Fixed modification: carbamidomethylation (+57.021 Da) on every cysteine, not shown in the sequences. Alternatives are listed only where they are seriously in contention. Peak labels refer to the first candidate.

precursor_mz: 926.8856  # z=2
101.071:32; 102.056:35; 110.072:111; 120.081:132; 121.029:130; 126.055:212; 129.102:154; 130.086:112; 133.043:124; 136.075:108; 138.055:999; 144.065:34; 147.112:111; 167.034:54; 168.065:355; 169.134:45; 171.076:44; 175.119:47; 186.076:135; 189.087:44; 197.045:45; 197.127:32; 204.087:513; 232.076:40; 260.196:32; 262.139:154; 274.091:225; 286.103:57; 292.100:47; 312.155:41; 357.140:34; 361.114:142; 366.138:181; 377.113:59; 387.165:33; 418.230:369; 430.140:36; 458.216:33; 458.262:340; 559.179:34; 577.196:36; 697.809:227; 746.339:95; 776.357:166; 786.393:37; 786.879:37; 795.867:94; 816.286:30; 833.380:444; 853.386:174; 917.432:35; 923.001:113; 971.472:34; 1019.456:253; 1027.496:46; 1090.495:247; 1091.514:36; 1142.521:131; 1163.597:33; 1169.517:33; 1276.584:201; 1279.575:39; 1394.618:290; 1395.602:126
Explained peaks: 833.380 y8+, 418.230 y4+, 1019.456 y9+, 1090.495 y10+, 1276.584 y11+, 776.357 y7+, 129.102 y1-H2O+, 361.114 ECA internal, 133.043 immonium C(cam), 130.086 y1-NH3+, 147.112 y1+, 377.113 b3+, 189.087 a2+, 577.196 b5+, 430.140 b4-H2O+, 102.056 immonium E, 559.179 b5-H2O+, 387.165 AEW internal, 816.286 b7-H2O+
Likeliest peptide: SECAEWAWGPCTPSSK
Estimated confidence: high
Mods: only the fixed ones | Mass error: +0.6 ppm | Backbone bonds with an ion: 8 of 15 | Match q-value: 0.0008 | Species: Homo sapiens | Measured neutral mass: 1851.757 Da | Cleavage: one end was not made by the enzyme | Residues the ladder does not order: S1-C3, A4-E5, P10-T12, P13-S15

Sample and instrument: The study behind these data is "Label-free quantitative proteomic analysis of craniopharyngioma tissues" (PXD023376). Derived from Homo sapiens. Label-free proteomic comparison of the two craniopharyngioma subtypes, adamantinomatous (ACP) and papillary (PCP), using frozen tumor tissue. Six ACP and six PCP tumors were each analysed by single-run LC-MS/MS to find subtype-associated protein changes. Sample conditions: material: tumor tissue; clinical group: adamantinomatous craniopharyngioma. Enzyme: trypsin. The mass spectrometer used was Q Exactive Plus, with HCD as the fragmentation method.